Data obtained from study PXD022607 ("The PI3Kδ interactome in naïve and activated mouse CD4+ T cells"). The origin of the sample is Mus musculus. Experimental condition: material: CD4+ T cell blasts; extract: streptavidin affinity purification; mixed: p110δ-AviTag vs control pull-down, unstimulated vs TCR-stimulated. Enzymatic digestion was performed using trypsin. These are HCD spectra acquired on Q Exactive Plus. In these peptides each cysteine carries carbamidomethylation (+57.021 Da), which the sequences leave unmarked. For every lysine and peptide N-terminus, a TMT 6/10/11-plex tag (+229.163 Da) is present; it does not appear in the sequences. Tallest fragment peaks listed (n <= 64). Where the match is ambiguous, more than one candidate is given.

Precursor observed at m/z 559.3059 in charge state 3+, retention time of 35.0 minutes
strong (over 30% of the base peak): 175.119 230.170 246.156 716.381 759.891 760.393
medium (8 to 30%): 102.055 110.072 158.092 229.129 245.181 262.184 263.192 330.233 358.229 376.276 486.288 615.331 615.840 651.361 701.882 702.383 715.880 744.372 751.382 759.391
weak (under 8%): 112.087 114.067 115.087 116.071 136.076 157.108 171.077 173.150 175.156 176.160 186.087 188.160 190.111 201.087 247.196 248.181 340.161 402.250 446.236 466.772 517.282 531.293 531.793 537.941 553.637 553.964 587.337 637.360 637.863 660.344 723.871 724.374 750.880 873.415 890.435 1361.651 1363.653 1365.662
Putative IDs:
#1 QQEEEKAEAR (99%)
PTMs: only the fixed ones
Molecular formula: C64[13C]8H120N18[15N]2O25
Theoretical neutral mass: 1674.8943 Da
Error: +1.0 ppm
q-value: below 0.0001
Taxon: Mus musculus
Observed mass: 1674.896 Da
Annotated peaks: 102.055 is immonium E, 112.087 is immonium R-NH3, 157.108 is y1-H2O, 158.092 is y1-NH3, 175.119 is y1, 201.087 is int. AE, 229.129 is y2-NH3, 230.170 is cleaved tag, 246.156 is y2, 330.233 is a1, 358.229 is b1, 402.250 is y5²⁺, 446.236 is y4, 466.772 is y6²⁺, 486.288 is b2, 531.293 is y7²⁺, 531.793 is y7²⁺ M+1, 587.337 is a3, 615.331 is b3, 615.840 is b6²⁺, 651.361 is b7²⁺, 715.880 is b8²⁺, 716.381 is a4, 744.372 is b4, 873.415 is b5